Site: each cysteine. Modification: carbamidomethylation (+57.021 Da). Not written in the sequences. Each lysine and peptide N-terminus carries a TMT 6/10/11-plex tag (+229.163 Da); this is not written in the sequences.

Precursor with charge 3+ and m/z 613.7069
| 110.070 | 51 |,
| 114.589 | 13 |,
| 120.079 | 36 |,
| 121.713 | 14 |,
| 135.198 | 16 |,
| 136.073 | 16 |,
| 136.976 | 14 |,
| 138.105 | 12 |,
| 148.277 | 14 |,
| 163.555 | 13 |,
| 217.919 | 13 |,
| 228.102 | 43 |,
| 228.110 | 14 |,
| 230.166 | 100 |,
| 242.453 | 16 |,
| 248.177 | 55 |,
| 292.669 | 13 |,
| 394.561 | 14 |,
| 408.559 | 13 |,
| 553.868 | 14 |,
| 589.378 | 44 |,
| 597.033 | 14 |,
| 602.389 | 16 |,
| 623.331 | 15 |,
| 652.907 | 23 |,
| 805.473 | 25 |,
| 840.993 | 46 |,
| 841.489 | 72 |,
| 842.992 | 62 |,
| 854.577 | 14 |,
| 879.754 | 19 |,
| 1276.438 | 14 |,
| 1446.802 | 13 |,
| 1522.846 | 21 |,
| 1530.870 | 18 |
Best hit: GTFTSGLKGGVK (90%)
Mods: only the fixed ones
Elemental formula: C75[13C]12H146N17[15N]3O22
Monoisotopic mass: 1838.1234 Da
Error: -13.3 ppm
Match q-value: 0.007
Protein match: Succinate--CoA ligase [ADP-forming] subunit beta, mitochondrial (Sucla2, Q9Z2I9)
Position in protein: 109-120
Stretches of unproven order: G1-F3, S5-K8, G9-K12
Annotation: y4 589.378 | y8 2+ 602.389 | y9 2+ 652.907 | immonium F 120.079

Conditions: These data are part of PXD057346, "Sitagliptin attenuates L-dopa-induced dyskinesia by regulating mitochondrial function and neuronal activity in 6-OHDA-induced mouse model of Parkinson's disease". Sample species: Mus musculus. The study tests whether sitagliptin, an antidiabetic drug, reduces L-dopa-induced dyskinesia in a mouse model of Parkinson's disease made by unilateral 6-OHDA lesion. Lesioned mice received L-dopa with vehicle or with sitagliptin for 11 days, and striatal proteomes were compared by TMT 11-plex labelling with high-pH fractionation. Recorded for this sample: run type: fraction series; material: striatum; mixed conditions: vehicle + L-dopa and sitagliptin + L-dopa; fraction: fraction 05. Cleaved with trypsin. Note that the data were acquired on Orbitrap Exploris 240 with HCD fragmentation.